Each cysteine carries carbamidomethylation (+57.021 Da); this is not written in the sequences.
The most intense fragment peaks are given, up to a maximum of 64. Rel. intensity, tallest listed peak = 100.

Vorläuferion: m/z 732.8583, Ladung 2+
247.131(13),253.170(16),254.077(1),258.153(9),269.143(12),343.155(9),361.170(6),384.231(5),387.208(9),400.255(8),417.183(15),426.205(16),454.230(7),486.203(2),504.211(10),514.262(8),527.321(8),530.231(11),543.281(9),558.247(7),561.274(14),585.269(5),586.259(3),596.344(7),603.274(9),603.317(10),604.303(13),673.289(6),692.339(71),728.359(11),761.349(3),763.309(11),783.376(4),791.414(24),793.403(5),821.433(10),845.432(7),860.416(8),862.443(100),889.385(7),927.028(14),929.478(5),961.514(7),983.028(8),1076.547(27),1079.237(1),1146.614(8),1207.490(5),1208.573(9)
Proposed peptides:
  SGIMDVAVSMVEAR (confident)
Mods: none
Molecular formula: C60H105N17O21S2
Precursor mass error: -6.3 ppm
Cleavages seen: 6 of 13
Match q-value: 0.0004
From protein: acetyl-CoA carboxytransferase (CHLRE_12g519100v5, A8J646)
Location: 456-469
Taxon: Chlamydomonas reinhardtii
What each peak is: 417.183 [GIMD internal]; 486.203 [b5-H2O]; 504.211 [b5]; 585.269 [b6-H2O]; 603.274 [b6]; 692.339 [y6]; 791.414 [y7]; 860.416 [b9]; 862.443 [y8]; 961.514 [y9]; 1076.547 [y10]

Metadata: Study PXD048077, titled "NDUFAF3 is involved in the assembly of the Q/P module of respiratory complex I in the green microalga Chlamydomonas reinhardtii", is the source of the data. Organism of origin: Chlamydomonas reinhardtii. Sample details: material: purified mitochondria; extract: immunoprecipitation eluate. The protease used was trypsin. Spectra from Q Exactive.